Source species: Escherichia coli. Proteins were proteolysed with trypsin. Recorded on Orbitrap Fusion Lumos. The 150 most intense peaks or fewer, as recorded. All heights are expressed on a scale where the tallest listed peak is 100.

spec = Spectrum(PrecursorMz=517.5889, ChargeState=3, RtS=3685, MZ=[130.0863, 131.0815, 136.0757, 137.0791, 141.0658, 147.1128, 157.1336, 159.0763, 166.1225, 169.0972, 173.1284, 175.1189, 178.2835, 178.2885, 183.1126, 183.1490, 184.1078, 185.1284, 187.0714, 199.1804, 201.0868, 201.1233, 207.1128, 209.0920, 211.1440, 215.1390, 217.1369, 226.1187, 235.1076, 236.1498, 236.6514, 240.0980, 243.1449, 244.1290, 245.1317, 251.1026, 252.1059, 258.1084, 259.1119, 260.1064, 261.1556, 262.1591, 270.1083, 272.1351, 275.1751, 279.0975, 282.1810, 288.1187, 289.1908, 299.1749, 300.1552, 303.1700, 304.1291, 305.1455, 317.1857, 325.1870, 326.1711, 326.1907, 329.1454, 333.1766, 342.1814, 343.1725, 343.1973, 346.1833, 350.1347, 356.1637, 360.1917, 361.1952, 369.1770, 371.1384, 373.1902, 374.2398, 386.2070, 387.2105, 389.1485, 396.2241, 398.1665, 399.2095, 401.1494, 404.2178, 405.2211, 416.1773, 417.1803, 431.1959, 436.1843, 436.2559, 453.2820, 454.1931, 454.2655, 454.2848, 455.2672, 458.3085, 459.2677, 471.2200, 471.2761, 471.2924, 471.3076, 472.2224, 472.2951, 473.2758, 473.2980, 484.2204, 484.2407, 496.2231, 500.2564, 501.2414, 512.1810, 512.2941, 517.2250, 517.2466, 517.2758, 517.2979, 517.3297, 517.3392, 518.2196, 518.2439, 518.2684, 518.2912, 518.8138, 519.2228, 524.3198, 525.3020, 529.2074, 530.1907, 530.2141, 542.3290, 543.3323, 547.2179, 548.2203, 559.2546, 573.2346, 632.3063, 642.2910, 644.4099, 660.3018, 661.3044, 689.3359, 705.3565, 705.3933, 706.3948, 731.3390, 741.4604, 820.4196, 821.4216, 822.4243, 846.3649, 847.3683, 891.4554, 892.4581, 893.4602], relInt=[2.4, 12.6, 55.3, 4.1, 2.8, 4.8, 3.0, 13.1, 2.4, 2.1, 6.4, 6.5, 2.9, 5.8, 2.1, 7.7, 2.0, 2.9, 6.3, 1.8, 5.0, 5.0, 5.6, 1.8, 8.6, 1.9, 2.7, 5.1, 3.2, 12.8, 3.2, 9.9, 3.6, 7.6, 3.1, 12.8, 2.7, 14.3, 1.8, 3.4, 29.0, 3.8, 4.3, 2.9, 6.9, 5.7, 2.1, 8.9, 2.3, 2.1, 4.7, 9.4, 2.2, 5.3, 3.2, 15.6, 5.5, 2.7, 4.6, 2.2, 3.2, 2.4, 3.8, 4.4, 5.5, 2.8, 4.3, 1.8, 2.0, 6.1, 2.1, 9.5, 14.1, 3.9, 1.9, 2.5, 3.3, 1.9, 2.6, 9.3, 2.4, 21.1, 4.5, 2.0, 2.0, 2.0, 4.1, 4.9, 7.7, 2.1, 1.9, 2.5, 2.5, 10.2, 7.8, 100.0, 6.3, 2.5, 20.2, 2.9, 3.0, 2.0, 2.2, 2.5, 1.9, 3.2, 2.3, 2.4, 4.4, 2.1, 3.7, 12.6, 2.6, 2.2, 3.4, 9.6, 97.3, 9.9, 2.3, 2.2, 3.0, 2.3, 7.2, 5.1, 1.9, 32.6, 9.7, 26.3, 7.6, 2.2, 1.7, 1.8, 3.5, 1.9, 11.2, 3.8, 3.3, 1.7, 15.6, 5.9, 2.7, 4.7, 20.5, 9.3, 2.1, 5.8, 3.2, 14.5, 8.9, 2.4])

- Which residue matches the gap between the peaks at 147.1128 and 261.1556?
  The spacing comes out at 114.0428. That corresponds to asparagine (N), residue mass 114.0429.

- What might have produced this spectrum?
  SAEQMLADYAPLNK, 0.99

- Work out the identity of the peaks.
    130.0863 y1-NH3
  131.0815 y2^2
  136.0757 imm. Y
  137.0791 imm. Y iso1
  141.0658 b2-H2O
  147.1128 y1
  157.1336 int(LA-CO)
  159.0763 b2
  169.0972 int(AP)
  183.1490 int(PL-CO)
  185.1284 int(LA)
  187.0714 int(AD)
  201.0868 int(AE)
  207.1128 int(YA-CO)
  211.1440 int(PL)
  217.1369 int(ML-CO)
  235.1076 int(YA)
  236.1498 y4^2
  236.6514 y4^2 iso1
  240.0980 int(EQ-H2O)
  243.1449 y2-H2O
  244.1290 y2-NH3
  245.1317 int(ML)
  251.1026 int(DY-CO)
  252.1059 int(DY-CO) iso1
  258.1084 int(EQ)
  259.1119 int(EQ) iso1
  260.1064 int(QM)
  261.1556 y2
  262.1591 y2 iso1
  270.1083 b3-H2O
  279.0975 int(DY)
  282.1810 int(APL)
  288.1187 b3
  300.1552 int(LAD)
  325.1870 int(PLN)
  326.1907 int(PLN) iso1
  329.1454 int(AEQ)
  350.1347 int(ADY)
  371.1384 int(EQM-H2O)
  373.1902 int(QML)
  374.2398 y3
  389.1485 int(EQM)
  396.2241 int(APLN)
  398.1665 b4-H2O
  416.1773 b4
  417.1803 b4 iso1
  431.1959 int(MLAD)
  453.2820 y4-H2O
  454.2655 y4-NH3
  454.2848 y4-H2O iso1
  455.2672 y4-NH3 iso1
  471.2924 y4
  472.2951 y4 iso1
  473.2980 y4 iso2
  519.2228 a5
  525.3020 y5-NH3
  529.2074 b5-H2O
  530.1907 b5-NH3
  530.2141 b5-H2O iso1
  542.3290 y5
  543.3323 y5 iso1
  547.2179 b5
  548.2203 b5 iso1
  632.3063 a6
  642.2910 b6-H2O
  660.3018 b6
  661.3044 b6 iso1
  705.3933 y6
  706.3948 y6 iso1
  731.3390 b7
  820.4196 y7
  821.4216 y7 iso1
  822.4243 y7 iso2
  846.3649 b8
  847.3683 b8 iso1
  891.4554 y8
  892.4581 y8 iso1
  893.4602 y8 iso2

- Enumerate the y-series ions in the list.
  y1, y2, y3, y4, y5, y6, y7 and y8.

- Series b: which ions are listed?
  b2, b3, b4, b5, b6, b7 and b8.

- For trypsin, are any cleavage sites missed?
  None were missed.